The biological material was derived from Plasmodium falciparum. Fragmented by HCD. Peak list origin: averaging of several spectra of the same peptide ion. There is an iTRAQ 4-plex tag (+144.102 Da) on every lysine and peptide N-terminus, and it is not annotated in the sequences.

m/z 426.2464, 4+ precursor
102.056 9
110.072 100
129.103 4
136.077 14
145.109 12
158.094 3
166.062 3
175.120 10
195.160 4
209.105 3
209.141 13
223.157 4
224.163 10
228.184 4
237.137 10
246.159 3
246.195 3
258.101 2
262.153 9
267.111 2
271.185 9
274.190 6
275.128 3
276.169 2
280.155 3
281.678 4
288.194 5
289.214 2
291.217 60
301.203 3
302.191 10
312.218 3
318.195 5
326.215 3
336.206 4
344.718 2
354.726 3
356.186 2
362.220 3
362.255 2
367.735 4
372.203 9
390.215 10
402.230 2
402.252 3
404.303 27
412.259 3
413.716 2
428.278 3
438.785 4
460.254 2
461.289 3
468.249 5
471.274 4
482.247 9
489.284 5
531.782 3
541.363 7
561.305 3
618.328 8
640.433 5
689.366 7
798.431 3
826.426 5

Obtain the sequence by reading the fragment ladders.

Precursor (4+) at m/z 426.2464: neutral mass 1700.956 Da.

y ladder as read from the C-terminus, with water plus a proton (19.018) as the base:
y1 291.217: +272.199 = K(+144.10)
y2 404.303: +113.086 = L/I
y3 541.363: +137.060 = H
y4 640.433: +99.070 = V
Taking the last y ion from MH+ leaves 1061.53 = a stretch that the mass alone does not identify

The b ladder begins at 1.007 (a proton) and is read from the N-terminus:
b1 246.159: +245.152 = T with the terminal +144.10
b3 390.215: +144.056 = possibly G + S
b4 489.284: +99.069 = V
b5 618.328: +129.044 = E
b6 689.366: +71.038 = A
b7 826.426: +137.060 = H

The complement of y 640.433 lies 236.11 from b 826.426: possibly H + V

The steps fix T[gap 144.056]VEAH[gap 236.11]VHLK, where a mass stands for residues that they leave open. Read L as L or I.

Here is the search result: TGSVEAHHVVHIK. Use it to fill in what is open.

GS weighs 144.053, for the gap of 144.056.
HV weighs 236.127, for the gap of 236.11.
Calculated mass 1700.957 Da; observed 1700.956 Da.

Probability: 99%
Explained peaks: 102.056: E immonium | 110.072: H immonium | 145.109: cleaved tag | 209.105: internal-AH | 209.141: internal-HV-CO | 237.137: internal-HV | 246.159: b1 | 271.185: y3(2+) | 274.190: y1-NH3 | 275.128: internal-HH | 291.217: y1 | 336.206: internal-HVV | 372.203: b3-H2O | 390.215: b3 | 404.303: y2 | 413.716: b7(2+) | 438.785: y6(2+) | 461.289: a4 | 482.247: b8(2+) | 489.284: b4 | 531.782: b9(2+) | 541.363: y3 | 618.328: b5 | 640.433: y4 | 689.366: b6 | 798.431: a7 | 826.426: b7